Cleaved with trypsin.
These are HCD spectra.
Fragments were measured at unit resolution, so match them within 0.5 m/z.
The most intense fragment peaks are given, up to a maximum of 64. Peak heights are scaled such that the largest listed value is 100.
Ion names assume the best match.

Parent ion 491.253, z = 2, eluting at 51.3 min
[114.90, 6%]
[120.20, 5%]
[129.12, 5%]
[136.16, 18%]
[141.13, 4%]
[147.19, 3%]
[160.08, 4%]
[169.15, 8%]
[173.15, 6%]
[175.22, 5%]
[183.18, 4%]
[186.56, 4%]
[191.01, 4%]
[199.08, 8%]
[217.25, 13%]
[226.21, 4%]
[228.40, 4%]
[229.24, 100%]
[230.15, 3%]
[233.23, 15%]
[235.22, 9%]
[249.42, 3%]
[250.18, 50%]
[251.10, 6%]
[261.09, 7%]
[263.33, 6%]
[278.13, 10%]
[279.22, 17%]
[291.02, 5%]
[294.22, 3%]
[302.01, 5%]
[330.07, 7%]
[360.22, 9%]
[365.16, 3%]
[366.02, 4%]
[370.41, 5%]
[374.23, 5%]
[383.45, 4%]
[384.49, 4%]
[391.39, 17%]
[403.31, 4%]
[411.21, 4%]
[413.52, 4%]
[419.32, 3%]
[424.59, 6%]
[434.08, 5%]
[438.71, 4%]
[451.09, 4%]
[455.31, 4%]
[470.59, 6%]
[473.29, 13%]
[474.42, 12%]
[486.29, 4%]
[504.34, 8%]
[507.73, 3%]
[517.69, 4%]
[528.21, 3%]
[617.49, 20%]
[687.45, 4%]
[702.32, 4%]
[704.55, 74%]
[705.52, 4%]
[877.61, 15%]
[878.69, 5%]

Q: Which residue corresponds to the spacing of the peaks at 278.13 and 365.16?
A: Observed 87.03, residue mass 87.03, matched to serine (S).

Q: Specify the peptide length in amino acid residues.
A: The peptide is 8 residues long.

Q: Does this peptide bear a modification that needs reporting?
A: No.

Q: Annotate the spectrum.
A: 704.55 y6, 250.18 a2, 617.49 y5, 136.16 Y immonium, 391.39 y3, 278.13 b2, 504.34 y4, 261.09 b2-NH3, 175.22 y1, 705.52 y6 13C, 486.29 y4-H2O, 687.45 y6-NH3, 365.16 b3

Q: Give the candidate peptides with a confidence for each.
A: NYSLLSER (prob. 99%)

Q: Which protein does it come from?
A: Co-chaperonin GroES (groES, Q9RWR0), residues 81 to 88.

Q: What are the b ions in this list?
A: b2 and b3.

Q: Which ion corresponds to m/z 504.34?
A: At m/z 504.34: y4, corresponding to the last 4 residues (LSER), charge 1+.